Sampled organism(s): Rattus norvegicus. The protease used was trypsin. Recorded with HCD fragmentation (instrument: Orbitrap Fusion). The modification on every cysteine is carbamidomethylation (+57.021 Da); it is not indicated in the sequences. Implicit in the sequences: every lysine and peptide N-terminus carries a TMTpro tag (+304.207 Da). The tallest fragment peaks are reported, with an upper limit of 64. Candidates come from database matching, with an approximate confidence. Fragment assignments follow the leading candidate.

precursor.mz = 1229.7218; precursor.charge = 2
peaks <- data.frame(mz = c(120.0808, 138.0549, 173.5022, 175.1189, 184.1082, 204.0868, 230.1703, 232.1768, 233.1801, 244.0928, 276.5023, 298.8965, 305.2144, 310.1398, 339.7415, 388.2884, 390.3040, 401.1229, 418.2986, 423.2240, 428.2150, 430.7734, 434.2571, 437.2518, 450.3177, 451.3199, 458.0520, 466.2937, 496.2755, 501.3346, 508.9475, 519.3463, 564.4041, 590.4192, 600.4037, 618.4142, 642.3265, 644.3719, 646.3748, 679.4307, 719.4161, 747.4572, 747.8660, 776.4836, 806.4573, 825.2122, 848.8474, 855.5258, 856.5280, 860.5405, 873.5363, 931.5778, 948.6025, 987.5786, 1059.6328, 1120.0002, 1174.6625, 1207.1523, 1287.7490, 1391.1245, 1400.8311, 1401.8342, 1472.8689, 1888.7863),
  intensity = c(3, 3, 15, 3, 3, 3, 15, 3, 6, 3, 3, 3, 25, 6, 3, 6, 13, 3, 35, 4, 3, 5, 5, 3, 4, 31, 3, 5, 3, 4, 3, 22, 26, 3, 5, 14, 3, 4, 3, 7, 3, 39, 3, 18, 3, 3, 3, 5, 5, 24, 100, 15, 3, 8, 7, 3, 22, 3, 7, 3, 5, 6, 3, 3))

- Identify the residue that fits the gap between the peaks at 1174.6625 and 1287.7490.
  Peak-to-peak difference 113.0865; matches leucine or isoleucine (L/I), residue mass 113.0841.

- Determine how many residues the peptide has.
  17 residues long.

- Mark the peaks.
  {"451.3199": "y1", "564.4041": "y2", "679.4307": "y3", "776.4836": "y4", "873.5363": "y5", "987.5786": "y6", "418.2986": "b1", "519.3463": "b2", "618.4142": "b3", "747.4572": "b4", "860.5405": "b5", "931.5778": "b6", "1059.6328": "b7", "1174.6625": "b8", "1287.7490": "b9", "1400.8311": "b10", "855.5258": "y5-H2O", "501.3346": "b2-H2O", "600.4037": "b3-H2O", "390.3040": "a1", "590.4192": "a3", "244.0928": "int(QD)", "310.1398": "int(PPD)", "423.2240": "int(PPDL)", "428.2150": "int(LAQD)", "305.2144": "intact tag", "856.5280": "y5-H2O isotope", "1401.8342": "b10 isotope"}

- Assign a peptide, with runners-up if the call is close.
  LTVELAQDLLANPPDLK
ID confidence: confident

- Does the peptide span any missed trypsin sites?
  None present.

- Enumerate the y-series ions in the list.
  y1, y2, y3, y4, y5 and y6.

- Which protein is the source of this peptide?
  Zinc finger, SWIM-type containing 8 (Zswim8, A0A8I6B124), residues 788 to 804.

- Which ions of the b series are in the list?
  b1, b2, b3, b4, b5, b6, b7, b8, b9 and b10.